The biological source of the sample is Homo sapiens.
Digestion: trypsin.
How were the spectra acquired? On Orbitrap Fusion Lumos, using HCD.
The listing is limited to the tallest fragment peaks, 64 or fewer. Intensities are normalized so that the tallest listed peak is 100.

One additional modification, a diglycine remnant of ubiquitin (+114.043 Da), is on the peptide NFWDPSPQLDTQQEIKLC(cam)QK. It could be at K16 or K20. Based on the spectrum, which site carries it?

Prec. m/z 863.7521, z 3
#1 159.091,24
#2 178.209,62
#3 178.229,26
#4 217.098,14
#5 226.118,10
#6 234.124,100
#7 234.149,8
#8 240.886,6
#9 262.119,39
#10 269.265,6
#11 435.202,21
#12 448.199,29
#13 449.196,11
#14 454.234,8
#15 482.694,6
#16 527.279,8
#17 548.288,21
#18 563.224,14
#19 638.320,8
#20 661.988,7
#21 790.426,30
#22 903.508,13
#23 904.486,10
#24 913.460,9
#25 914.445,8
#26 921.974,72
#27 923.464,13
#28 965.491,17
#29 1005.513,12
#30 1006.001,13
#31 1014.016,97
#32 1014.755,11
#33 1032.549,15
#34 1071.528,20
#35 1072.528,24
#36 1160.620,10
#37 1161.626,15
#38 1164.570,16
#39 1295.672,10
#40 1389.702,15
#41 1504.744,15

Site: K16. Peptide: NFWDPSPQLDTQQEIK(gg)LC(cam)QK. Supporting ion data: y3 at 435.202 and y4 at 548.288. Fit: K16, not K20.

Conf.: high, 99%
Fragment annotation:
234.124	a2
1014.016	y16++
921.974	y14++
262.119	b2
790.426	y5
448.199	b3
159.091	imm. W
435.202	y3
548.288	y4
1071.528	y17++
965.491	y15++
1164.570	y18++
1032.549	y7
1504.744	y11
563.224	b4
903.508	y6
1160.620	y8
226.118	PQ internal
913.460	y14-NH3++
454.234	PQLD internal